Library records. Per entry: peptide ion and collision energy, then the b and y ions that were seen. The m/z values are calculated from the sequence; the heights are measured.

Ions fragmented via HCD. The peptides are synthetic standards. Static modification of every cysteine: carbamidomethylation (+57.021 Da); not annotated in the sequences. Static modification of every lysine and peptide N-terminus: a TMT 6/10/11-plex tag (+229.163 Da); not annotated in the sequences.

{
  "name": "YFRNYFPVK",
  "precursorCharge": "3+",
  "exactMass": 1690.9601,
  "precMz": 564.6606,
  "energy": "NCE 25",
  "mz": [286.702, 348.705, 360.236, 376.276, 393.234, 405.727, 475.344, 487.258, 540.302, 560.792, 572.397, 576.840, 609.319, 650.374, 658.853, 719.465, 882.529, 973.509, 996.572, 1120.578],
  "height": [0.35, 0.25, 0.08, 0.22, 0.03, 0.18, 0.09, 0.19, 0.02, 0.70, 1.00, 0.02, 0.08, 0.08, 0.11, 0.14, 0.08, 0.02, 0.07, 0.08],
  "ann": ["y3(2+)", "b3(2+)", "y4(2+)", "y1", "b1", "b4(2+)", "y2", "b5(2+)", "b2", "b6(2+)", "y3", "y7(2+)", "b7(2+)", "y8(2+)", "b8(2+)", "y4", "y5", "b5", "y6", "b6"]
}

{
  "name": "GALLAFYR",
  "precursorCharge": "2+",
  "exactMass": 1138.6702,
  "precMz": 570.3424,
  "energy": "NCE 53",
  "mz": [175.119, 287.192, 338.182, 358.229, 471.313, 485.251, 556.288, 584.397, 655.434, 669.372, 853.493],
  "height": [0.50, 0.31, 0.07, 0.84, 1.00, 0.03, 0.04, 0.49, 0.10, 0.02, 0.01],
  "ann": ["y1", "b1", "y2", "b2", "b3", "y3", "y4", "b4", "b5", "y5", "y7"]
}

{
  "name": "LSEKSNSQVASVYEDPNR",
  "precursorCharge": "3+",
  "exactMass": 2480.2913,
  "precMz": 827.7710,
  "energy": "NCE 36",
  "mz": [175.119, 343.254, 386.215, 430.286, 458.797, 501.242, 502.313, 559.329, 602.851, 630.284, 666.880, 716.414, 751.933, 793.348, 795.449, 844.983, 892.416, 926.514, 961.992, 979.448, 991.036, 1048.549, 1050.485, 1070.029, 1117.662, 1149.553, 1154.097, 1277.612, 1332.752, 1364.644, 1431.821],
  "height": [0.12, 0.05, 1.00, 0.02, 0.02, 0.04, 0.02, 0.09, 0.06, 0.02, 0.29, 0.19, 0.18, 0.05, 0.18, 0.06, 0.02, 0.03, 0.02, 0.06, 0.03, 0.25, 0.09, 0.04, 0.01, 0.04, 0.03, 0.01, 0.02, 0.02, 0.01],
  "ann": ["y1", "b1", "y3", "b2", "b4(2+)", "y4", "b5(2+)", "b3", "b7(2+)", "y5", "b8(2+)", "b9(2+)", "b10(2+)", "y6", "b11(2+)", "b12(2+)", "y7", "b13(2+)", "y15(2+)", "y8", "b14(2+)", "b15(2+)", "y9", "y17(2+)", "b6", "y10", "b17(2+)", "y11", "b8", "y12", "b9"]
}

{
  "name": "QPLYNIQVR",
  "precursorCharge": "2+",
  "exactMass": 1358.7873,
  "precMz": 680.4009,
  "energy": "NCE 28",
  "mz": [175.119, 274.187, 358.229, 402.246, 455.282, 501.790, 515.330, 568.366, 629.373, 731.429, 792.436, 845.472, 905.520, 958.556, 1002.573, 1086.615, 1185.683],
  "height": [0.18, 0.01, 1.00, 0.02, 0.02, 0.03, 0.02, 0.08, 0.03, 0.06, 0.04, 0.09, 0.01, 0.06, 0.72, 0.05, 0.03],
  "ann": ["y1", "y2", "b1", "y3", "b2", "y8(2+)", "y4", "b3", "y5", "b4", "y6", "b5", "y7", "b6", "y8", "b7", "b8"]
}